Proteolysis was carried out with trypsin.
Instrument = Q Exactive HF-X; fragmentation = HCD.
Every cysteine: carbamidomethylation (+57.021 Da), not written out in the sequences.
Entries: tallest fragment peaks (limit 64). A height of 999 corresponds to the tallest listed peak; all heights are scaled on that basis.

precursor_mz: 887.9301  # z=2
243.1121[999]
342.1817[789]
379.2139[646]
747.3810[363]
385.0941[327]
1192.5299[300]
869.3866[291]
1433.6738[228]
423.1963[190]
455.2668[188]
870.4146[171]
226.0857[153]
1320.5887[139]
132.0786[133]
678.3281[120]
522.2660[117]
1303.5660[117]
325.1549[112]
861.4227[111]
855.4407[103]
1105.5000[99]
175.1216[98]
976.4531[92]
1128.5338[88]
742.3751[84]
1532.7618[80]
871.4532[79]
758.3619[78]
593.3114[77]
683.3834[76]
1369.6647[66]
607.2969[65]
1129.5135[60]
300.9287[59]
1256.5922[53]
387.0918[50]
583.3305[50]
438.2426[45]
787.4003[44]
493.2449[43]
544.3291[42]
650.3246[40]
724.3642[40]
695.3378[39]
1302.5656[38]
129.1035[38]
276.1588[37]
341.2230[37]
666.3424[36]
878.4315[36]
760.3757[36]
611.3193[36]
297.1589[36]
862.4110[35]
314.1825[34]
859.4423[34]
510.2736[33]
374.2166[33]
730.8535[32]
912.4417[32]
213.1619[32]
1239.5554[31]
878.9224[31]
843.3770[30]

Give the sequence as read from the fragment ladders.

A precursor at m/z 887.9301 with charge 2+ means a neutral mass of 1773.846 Da.

y-ion ladder, read starting at the C-terminus, from H2O plus a proton (19.018):
y2 276.1588: +257.1410 = tentatively E + K, or R + T, order unknown
y3 423.1963: +147.0375 = M(+15.99)
y4 522.2660: +99.0697 = V
y 650.3246: +128.0586 = tentatively Q, or A + G, order unknown
y 747.3810: +97.0564 = P
y 861.4227: +114.0417 = N
y 976.4531: +115.0304 = D
y 1105.5000: +129.0469 = E
y 1192.5299: +87.0299 = S
y 1320.5887: +128.0588 = Q
y 1433.6738: +113.0851 = L/I
From the last y ion up to MH+: 341.18 = a gap that this step does not resolve

We read the b series from the N-terminus, starting from a proton (1.007):
b2 243.1121: +242.1048 = tentatively N + Q, order unknown
b3 342.1817: +99.0696 = V
b4 455.2668: +113.0851 = L/I
b5 583.3305: +128.0637 = Q

Partial sequence: (242.1048 Da)VLQSEDNP(128.0586 Da)VM[Oxidation](257.1410 Da). I and L are not distinguished.

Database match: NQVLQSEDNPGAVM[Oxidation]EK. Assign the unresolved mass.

242.1048 = NQ (calculated 242.102)
128.0586 = GA (calculated 128.059)
257.1410 = EK (calculated 257.138)
Total: 1773.820 Da calculated, 1773.846 Da from the precursor.

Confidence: 0.99
Explained peaks:
- 243.1121: b2
- 342.1817: b3
- 747.3810: y7
- 1192.5299: y11
- 1433.6738: y13
- 423.1963: y3
- 455.2668: b4
- 226.0857: b2-NH3
- 1320.5887: y12
- 522.2660: y4
- 1303.5660: y12-NH3
- 325.1549: b3-NH3
- 861.4227: y8
- 1105.5000: y10
- 976.4531: y9
- 1128.5338: y11-CH4SO
- 758.3619: y14-NH3++
- 683.3834: y7-CH4SO
- 1256.5922: y12-CH4SO
- 583.3305: b5
- 438.2426: b4-NH3
- 650.3246: y6
- 129.1035: y1-H2O
- 276.1588: y2
- 341.2230: internal QVL
- 314.1825: a3
- 213.1619: internal VL
- 878.9224: p-H2O++